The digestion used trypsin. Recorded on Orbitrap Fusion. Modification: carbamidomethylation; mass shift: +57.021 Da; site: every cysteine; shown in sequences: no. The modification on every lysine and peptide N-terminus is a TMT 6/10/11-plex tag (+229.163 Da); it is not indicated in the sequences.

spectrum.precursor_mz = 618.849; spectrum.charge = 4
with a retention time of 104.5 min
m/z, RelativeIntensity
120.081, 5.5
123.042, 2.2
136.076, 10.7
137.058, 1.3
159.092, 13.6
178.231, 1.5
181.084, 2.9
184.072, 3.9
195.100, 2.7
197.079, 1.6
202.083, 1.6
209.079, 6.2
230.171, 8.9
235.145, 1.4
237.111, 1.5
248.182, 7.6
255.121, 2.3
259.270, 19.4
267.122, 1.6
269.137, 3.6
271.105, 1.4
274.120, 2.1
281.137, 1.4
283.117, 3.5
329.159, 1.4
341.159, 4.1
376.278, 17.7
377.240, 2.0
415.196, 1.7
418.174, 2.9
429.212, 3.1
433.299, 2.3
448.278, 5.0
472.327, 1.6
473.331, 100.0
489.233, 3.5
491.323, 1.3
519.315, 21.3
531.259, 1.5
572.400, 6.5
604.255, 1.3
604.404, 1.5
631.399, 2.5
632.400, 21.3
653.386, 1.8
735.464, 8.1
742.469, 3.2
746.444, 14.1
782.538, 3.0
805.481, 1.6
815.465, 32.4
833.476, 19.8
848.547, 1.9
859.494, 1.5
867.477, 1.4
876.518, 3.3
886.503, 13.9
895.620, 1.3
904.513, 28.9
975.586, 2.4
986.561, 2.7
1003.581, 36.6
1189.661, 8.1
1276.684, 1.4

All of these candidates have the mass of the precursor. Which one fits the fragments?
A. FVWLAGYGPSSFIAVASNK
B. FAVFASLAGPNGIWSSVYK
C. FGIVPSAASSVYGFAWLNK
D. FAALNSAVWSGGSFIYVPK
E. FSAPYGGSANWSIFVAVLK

Option D. b and y ions matched: 2 for A, 3 for B, 2 for C, 15 for D and 2 for E.

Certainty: 99%
Peaks accounted for:
  473.331 y2
  1003.581 b8
  815.465 b6-18
  904.513 b7
  632.400 b4
  519.315 b3
  833.476 b6
  376.278 y1
  746.444 b5
  886.503 b7-18
  159.092 immonium W
  136.076 immonium Y
  230.171 tag ion
  1189.661 b9
  735.464 y4
  572.400 y3
  120.081 immonium F
  448.278 b2
  184.072 internal NS-18
  876.518 a7
  986.561 b8-17
  975.586 a8
  274.120 internal WS
  377.240 b1
  848.547 y5
  805.481 a6
  202.083 internal NS
  604.404 a4
  1276.684 b10
  491.323 a3